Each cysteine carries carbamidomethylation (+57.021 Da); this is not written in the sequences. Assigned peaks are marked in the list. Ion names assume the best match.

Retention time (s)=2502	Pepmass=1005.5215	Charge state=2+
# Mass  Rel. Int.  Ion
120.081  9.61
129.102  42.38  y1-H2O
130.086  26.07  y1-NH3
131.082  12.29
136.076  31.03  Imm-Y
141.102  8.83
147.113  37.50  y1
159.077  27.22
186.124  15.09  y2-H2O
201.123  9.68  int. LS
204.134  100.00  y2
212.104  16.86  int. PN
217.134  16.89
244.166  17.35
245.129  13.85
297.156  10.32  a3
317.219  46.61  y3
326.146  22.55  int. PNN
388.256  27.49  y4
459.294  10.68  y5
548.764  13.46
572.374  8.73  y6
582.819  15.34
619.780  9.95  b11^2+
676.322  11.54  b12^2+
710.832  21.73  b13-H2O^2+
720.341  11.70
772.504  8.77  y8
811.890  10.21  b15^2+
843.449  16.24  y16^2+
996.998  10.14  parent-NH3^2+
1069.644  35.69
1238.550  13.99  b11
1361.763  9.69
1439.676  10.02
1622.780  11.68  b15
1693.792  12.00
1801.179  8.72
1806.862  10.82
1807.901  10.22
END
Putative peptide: [Gln->pyro-Glu]-QNVPNNPGRYDLSLAALGK (98%)
Mods: cyclisation to pyroglutamate on the N-terminus; Calculated monoisotopic mass: 2009.0330 Da; Mass error: -2.3 ppm; Cleavages seen: 9 of 18; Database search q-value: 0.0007; Precursor neutral mass: 2009.028 Da; Residues whose order the peaks leave open: Q1-V3, P4-D11

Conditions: Taxon: Salmo salar. Sample conditions: material: blood serum. The sample was digested using trypsin. Mass spectrometer Q Exactive, fragmentation HCD.